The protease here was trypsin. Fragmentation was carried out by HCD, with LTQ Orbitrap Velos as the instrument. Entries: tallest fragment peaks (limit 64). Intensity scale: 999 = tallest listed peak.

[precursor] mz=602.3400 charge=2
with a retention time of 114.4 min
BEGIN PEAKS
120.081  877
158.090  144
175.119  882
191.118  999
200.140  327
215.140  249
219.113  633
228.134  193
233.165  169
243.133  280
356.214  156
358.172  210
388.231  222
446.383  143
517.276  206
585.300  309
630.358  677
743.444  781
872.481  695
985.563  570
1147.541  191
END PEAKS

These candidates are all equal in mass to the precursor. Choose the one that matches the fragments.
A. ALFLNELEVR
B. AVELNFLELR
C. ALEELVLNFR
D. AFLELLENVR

Pick D, AFLELLENVR. Matched b and y ions stand at 2 for A, 1 for B, 1 for C and 8 for D.

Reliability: 99%
Interpreted peaks: imm. F at 120.081, y1-NH3 at 158.090, y1 at 175.119, a2 at 191.118, internal LE-CO at 215.140, b2 at 219.113, internal LE at 243.133, y3 at 388.231, y4 at 517.276, y5 at 630.358, y6 at 743.444, y7 at 872.481, y8 at 985.563